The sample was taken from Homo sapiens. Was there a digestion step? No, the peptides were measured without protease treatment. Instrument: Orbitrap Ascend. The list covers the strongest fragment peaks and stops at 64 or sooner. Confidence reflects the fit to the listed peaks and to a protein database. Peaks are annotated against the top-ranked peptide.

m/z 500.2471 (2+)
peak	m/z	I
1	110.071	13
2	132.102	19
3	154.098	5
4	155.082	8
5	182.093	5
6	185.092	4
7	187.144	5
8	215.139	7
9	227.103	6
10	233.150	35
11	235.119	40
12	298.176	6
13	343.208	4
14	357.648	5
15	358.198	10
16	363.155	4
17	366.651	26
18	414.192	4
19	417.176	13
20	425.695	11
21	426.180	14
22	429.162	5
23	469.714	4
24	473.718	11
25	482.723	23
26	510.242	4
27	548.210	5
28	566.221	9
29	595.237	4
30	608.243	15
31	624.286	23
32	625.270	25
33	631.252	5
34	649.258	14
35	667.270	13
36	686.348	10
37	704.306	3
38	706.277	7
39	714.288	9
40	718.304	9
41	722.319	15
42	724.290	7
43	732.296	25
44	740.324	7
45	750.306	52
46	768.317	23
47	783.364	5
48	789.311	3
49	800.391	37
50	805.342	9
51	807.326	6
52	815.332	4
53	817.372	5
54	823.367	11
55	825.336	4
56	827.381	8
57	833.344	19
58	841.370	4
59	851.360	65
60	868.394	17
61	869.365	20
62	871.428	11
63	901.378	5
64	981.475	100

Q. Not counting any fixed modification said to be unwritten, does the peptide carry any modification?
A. No, nothing to report.

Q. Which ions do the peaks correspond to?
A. y1 at 132.102; b2-18 at 182.093; y3 at 358.198; b8-18^2+ at 425.695; b5-17 at 510.242; b6-18 at 624.286; b6-17 at 625.270; y6 at 686.348; b7-17 at 722.319; y7-17 at 783.364; y7 at 800.391; b8-17 at 851.360; b8 at 868.394; y8 at 871.428

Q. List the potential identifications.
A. QANGRDPEL
ID confidence: 99%
Alternative assignments: none
Probably mixed in: HPTDDTTTL/2 at m/z 500.73, with y2 at 233.150; b2 at 235.119; b5 at 566.221; b6 at 667.270; b7 at 768.317; b8 at 869.365